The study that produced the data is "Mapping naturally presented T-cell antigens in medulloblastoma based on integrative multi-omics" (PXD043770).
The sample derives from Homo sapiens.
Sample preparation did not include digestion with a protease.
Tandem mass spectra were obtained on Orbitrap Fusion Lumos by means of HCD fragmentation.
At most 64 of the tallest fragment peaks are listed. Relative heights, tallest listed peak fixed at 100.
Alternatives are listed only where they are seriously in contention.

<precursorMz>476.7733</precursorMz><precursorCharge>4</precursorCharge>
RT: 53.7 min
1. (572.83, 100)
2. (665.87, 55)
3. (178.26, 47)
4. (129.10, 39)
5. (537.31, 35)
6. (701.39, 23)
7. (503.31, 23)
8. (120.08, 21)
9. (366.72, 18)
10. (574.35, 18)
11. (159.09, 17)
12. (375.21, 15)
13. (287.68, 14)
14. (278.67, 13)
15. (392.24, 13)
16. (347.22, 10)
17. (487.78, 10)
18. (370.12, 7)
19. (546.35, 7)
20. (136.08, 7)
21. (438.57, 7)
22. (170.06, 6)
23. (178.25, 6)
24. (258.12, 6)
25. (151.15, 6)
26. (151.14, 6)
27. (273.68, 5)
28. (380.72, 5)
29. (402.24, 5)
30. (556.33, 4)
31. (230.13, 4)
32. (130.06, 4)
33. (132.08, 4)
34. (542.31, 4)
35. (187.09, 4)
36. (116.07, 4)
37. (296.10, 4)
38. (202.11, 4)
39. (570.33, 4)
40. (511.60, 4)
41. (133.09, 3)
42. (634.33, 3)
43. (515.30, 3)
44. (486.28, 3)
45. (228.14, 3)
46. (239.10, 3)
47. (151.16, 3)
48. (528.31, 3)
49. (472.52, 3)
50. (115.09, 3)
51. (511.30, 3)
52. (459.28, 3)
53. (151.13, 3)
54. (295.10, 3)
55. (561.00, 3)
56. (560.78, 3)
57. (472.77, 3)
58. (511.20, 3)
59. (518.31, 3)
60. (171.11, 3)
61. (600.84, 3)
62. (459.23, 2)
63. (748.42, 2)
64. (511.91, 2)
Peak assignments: {"y10 2+": 572.83, "y11 2+": 665.87, "y9 2+": 537.31, "y12 2+": 701.39, "b4": 503.31, "imm(F)": 120.08, "b5": 574.35, "imm(W)": 159.09, "b3": 375.21, "b5 2+": 287.68, "b5-H2O 2+": 278.67, "a3": 347.22, "y8 2+": 487.78, "a5": 546.35, "int(AW)": 258.12, "b6 2+": 380.72, "b5-H2O": 556.33, "int(AW-CO)": 230.13, "y1": 116.07, "y5": 634.33, "b4-NH3": 486.28, "b2": 228.14, "y9-H2O 2+": 528.31, "p-NH3 4+": 472.52, "p-NH3 4+ isotope": 472.77, "int(AV)": 171.11}
Candidate: RAFKAWAVARLSQRFP
Confidence in the match: high
Other possibilities: none found
Theoretical neutral mass: 1903.0693 Da | Mass error: -2.7 ppm | Cleavages seen: 9 of 15 | Taxon: Homo sapiens | Neutral mass: 1903.064 Da